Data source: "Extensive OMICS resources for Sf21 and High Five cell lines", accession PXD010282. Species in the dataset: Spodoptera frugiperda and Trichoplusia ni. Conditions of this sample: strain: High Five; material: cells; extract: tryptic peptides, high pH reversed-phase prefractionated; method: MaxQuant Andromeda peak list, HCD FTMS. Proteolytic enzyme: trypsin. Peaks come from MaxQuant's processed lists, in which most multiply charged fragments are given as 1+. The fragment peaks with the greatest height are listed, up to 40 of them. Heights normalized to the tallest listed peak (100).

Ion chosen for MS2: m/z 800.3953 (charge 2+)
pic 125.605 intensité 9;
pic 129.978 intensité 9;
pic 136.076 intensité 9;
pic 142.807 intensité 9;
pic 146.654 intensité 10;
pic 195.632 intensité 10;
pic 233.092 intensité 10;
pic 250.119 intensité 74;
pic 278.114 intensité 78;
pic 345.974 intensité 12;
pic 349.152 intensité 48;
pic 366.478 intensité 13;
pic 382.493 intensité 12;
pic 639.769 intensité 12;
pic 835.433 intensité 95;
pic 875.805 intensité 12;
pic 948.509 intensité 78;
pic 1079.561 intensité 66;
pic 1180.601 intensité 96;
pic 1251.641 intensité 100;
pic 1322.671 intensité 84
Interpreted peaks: y7 (835.43), y8 +I (948.51), y9 +M (1079.56), y10 +T (1180.60), y11 +A (1251.64), y12 +A (1322.67), b2 +NY (278.11), b3 +A (349.15), a2 (250.12), Imm-Y (136.08)
What it could be: {"NYAATMIAEALFER": "very likely"}
Modifications: none
Molecular formula: C71H110N18O22S
Theoretical neutral mass: 1598.7763 Da
Precursor error: -0.1 ppm
Matched intensity: 86%
Bonds covered: 6 of 13
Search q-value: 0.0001
Protein match: Torsin-1A (LOC113492519, A0A7E5VBX3)
Protein positions: 121-134
Protein's organism: Trichoplusia ni
Measured neutral mass: 1598.776 Da
Stretches of unproven order: N1-Y2, A8-R14